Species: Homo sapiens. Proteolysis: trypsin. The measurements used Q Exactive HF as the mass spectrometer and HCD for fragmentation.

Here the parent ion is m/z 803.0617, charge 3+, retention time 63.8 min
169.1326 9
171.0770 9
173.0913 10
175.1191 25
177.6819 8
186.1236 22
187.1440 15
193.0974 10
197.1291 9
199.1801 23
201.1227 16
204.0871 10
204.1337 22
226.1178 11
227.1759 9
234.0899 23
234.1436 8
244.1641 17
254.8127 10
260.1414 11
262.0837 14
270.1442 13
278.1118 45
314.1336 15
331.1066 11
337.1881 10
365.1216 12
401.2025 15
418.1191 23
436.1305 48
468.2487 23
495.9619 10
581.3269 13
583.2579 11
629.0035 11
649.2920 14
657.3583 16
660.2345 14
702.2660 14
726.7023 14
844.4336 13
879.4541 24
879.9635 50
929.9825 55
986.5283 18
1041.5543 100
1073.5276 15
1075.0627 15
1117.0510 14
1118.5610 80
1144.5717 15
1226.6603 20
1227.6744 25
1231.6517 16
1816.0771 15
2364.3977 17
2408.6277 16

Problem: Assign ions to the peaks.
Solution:
204.1337 y2
468.2487 y4
581.3269 y5
1041.5543 y9
1226.6603 y11
879.4541 y16^2+
929.9825 y17^2+
986.5283 y18^2+
1117.0510 y20^2+
262.0837 b2
436.1305 b3
186.1236 y2-18
418.1191 b3-18
234.0899 a2
401.2025 TALD internal
879.9635 y16^2+ iso1
1227.6744 y11 iso1

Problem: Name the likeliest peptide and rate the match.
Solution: {"C[Propionamide]SC[Propionamide]LTALDMTGKPVYTLTYGK": 0.99}

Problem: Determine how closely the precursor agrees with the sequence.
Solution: Since the calculated m/z is 803.0617, the error works out to 0.0 ppm.

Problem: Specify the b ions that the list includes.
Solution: b2 and b3.